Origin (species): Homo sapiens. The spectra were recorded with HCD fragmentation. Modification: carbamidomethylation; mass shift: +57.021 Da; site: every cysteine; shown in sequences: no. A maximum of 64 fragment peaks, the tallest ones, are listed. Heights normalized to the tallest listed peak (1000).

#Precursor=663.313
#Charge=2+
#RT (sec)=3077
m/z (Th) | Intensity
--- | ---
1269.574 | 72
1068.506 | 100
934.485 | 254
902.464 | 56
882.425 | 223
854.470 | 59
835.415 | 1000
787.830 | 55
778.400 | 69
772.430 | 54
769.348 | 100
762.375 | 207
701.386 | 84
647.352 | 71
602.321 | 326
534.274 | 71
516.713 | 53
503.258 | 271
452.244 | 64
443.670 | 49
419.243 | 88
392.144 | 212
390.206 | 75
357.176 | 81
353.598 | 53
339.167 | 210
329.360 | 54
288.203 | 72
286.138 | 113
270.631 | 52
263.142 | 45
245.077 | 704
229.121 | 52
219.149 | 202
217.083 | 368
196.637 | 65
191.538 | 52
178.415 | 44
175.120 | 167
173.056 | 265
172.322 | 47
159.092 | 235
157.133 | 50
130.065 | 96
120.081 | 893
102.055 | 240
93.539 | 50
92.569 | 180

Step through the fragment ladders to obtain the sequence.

Precursor record: m/z 663.313 | charge 2+ | neutral mass 1324.611 Da.

y ions read from the C-terminal end; the starting point is water plus a proton (19.018):
y1 175.120: +156.102 = R
y2 288.203: +113.083 = L/I
y3 419.243: +131.040 = M
y4 534.274: +115.031 = D
y5 647.352: +113.078 = L/I
y6 778.400: +131.048 = M
y7 835.415: +57.015 = G
y8 934.485: +99.070 = V
MH+ minus the last y ion: 391.13 = a stretch of undetermined residues

b series from the N-terminal end, starting value H+ (1.007):
b2 245.077: +244.070 = possibly D + E, or M(+15.99) + P
b3 392.144: +147.067 = F

Partial sequence: (244.070 Da)FVGMLDMLR. I and L are not distinguished.

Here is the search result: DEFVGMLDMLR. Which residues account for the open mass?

DE weighs 244.070, for the gap of 244.070.
Whole peptide: calculated 1324.616 Da, measured 1324.611.

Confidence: 99%
Peak labels:
- immonium E, 102.055
- immonium F, 120.081
- y(1), 175.120
- a(2), 217.083
- b(2), 245.077
- y(2), 288.203
- b(3), 392.144
- y(3), 419.243
- y(4), 534.274
- y(5), 647.352
- y(6), 778.400
- y(7), 835.415
- y(8), 934.485